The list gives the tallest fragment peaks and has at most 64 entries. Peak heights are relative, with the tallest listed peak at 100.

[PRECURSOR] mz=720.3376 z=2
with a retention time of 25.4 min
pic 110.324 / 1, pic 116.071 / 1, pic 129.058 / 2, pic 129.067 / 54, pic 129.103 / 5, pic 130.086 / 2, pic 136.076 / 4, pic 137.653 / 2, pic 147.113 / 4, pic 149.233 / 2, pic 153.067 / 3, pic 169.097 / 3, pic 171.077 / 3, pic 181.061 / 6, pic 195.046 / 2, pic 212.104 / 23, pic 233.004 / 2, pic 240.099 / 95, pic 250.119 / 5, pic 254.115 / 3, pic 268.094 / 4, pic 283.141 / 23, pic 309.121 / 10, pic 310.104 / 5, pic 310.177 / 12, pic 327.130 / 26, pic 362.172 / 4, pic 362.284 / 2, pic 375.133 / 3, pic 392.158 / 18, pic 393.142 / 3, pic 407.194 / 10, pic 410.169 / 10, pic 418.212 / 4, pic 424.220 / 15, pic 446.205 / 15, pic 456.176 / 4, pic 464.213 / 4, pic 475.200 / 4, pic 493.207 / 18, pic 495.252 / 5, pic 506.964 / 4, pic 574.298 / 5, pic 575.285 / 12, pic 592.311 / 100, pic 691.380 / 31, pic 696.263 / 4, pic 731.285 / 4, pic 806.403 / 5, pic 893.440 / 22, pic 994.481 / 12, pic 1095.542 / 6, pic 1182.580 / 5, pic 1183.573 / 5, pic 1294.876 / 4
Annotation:
147.113: y1+
310.177: y2+
424.220: y3+
592.311: y5+
691.380: y6+
806.403: y7+
893.440: y8+
994.481: y9+
1095.542: y10+
129.103: y1-H2O+
130.086: y1-NH3+
407.194: y3-NH3+
575.285: y5-NH3+
240.099: b2-H2O+
327.130: b3-H2O+
731.285: b7-H2O+
169.097: int PA
283.141: int PAN
446.205: int PANY
136.076: immonium Y
Assignment: (+42.01)-SQSTTSDVPANYK
How sure: confident
PTMs: acetylation on the N-terminus
Elemental formula: C60H94N16O25
Calculated monoisotopic mass: 1438.6576 Da
Bonds covered: 9 of 12
Protein: TBC1 domain family member 22B (TBC1D22B, Q9NU19)
Species: Homo sapiens
Residues the ladder does not order: S1-S3, P9-A10

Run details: Sample organism: Homo sapiens. Protein digestion was performed with trypsin. Fragmentation type: HCD.